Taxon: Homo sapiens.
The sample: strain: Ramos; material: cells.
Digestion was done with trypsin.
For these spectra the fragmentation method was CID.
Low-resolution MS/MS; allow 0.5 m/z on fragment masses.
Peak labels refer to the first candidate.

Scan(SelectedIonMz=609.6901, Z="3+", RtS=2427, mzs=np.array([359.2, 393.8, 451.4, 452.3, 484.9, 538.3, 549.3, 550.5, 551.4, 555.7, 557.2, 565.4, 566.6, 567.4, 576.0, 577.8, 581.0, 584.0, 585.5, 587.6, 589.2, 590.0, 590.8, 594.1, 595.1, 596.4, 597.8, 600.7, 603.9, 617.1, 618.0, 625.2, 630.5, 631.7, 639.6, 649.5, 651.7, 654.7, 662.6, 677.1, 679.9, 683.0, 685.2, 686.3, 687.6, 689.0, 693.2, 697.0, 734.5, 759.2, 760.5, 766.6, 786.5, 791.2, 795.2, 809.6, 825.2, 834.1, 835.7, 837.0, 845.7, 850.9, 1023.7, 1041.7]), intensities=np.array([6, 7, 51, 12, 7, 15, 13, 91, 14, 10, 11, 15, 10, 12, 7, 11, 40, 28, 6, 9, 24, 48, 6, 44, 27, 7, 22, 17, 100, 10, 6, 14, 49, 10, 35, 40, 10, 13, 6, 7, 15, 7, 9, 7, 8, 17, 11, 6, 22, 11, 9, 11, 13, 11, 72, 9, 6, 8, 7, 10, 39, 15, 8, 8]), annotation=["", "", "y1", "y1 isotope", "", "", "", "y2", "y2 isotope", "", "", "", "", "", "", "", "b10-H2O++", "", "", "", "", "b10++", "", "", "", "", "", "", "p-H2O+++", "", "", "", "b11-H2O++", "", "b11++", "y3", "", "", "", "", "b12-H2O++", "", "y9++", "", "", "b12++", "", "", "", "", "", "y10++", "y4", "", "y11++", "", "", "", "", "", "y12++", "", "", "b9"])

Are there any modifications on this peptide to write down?
Yes, the peptide carries a TMTpro tag on K13.

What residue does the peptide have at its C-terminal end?
Residue: lysine (K).

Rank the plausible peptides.
#1 HTGYVIELQHVVK(tmtpro), 99%

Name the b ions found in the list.
b9, b10, b11 and b12.

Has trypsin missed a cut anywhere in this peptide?
Count: 0.

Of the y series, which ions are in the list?
y1, y2, y3, y4, y9, y10, y11 and y12.

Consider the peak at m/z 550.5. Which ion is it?
The m/z 550.5 peak is y2, meaning the last 2 residues (VK), charge 1+.